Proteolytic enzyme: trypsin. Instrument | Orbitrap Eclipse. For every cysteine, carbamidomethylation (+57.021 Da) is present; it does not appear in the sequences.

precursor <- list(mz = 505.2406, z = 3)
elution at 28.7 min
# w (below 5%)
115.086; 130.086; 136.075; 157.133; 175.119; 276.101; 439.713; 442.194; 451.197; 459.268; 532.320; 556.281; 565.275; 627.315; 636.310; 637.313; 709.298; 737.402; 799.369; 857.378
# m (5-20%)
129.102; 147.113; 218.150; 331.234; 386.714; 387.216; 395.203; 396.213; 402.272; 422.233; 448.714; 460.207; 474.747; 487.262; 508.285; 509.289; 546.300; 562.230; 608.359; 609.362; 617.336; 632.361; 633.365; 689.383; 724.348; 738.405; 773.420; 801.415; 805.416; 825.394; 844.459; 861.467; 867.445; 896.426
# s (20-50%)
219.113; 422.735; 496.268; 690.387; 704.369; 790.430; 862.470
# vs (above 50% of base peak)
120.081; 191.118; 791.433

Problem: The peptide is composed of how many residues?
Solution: It contains 14 residues.

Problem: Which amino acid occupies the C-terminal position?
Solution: Arginine, R.

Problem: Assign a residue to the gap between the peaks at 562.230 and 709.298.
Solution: Between the peaks lies a gap of 147.068, matching phenylalanine (F), for which the residue mass is 147.068.

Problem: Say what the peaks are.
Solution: 175.119 is y1+ +R | 459.268 is y4+ +NAV | 546.300 is y5+ +S | 617.336 is y6+ +A | 704.369 is y7+ +S | 805.416 is y8+ +T | 276.101 is b2+ +M[Oxidation]Q | 562.230 is b5+ +TGQ | 709.298 is b6+ +F | 120.081 is Imm-F

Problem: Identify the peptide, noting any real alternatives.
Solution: M[Oxidation]QTGQFTSASNAVR
Estimated probability: 99%

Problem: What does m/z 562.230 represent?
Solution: The peak at m/z 562.230 comes from b5+, that is, the first 5 residues (MQTGQ), charge 1+.

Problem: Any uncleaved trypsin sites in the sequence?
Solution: Missed cleavages: none.

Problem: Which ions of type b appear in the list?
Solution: b2, b5 and b6.

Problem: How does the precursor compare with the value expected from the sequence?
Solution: From the calculated m/z, 505.2403, an error of +0.6 ppm follows.